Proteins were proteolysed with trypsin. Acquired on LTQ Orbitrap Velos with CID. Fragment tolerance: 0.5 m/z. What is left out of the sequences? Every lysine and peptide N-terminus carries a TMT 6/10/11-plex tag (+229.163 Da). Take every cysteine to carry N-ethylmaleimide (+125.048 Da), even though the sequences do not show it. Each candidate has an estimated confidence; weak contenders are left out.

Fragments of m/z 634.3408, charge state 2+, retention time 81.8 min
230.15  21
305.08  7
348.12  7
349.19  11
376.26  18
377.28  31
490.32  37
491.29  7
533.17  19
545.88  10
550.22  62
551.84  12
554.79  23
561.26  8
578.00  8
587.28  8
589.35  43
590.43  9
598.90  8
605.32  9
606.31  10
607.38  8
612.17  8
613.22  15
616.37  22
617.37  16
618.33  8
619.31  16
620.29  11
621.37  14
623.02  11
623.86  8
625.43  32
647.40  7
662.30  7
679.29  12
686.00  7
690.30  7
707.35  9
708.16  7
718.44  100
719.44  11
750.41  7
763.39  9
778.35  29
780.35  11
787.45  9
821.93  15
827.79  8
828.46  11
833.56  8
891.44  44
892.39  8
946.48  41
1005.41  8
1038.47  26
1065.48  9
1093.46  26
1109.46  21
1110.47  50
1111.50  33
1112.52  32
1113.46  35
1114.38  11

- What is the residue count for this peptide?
  7 residues long.

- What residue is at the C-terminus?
  R, that is, arginine.

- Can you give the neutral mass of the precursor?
  Mass (neutral) 1266.667 Da, computed as (m/z − 1.00728) × 2.

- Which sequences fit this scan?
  {"FLVECFR": "99%"}

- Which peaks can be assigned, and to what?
  550.22 (y3 +CFR) | 679.29 (y4 +E) | 778.35 (y5 +V) | 891.44 (y6 +L) | 377.28 (b1 +F) | 490.32 (b2 +L) | 589.35 (b3 +V) | 718.44 (b4 +E) | 946.48 (b5 +C) | 1093.46 (b6 +F) | 305.08 (y2-NH3) | 533.17 (y3-NH3) | 662.30 (y4-NH3) | 349.19 (a1) | 561.26 (a3) | 625.43 (p-H2O++) | 491.29 (b2 isotope) | 590.43 (b3 isotope) | 719.44 (b4 isotope) | 892.39 (y6 isotope)

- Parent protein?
  Guanine nucleotide-binding protein subunit alpha-13 (Gna13, P27601), residues 325 to 331.

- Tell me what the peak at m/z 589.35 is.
  m/z 589.35 represents b3, namely the first 3 residues (FLV), charge 1+.

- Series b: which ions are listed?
  b1, b2, b3, b4, b5 and b6.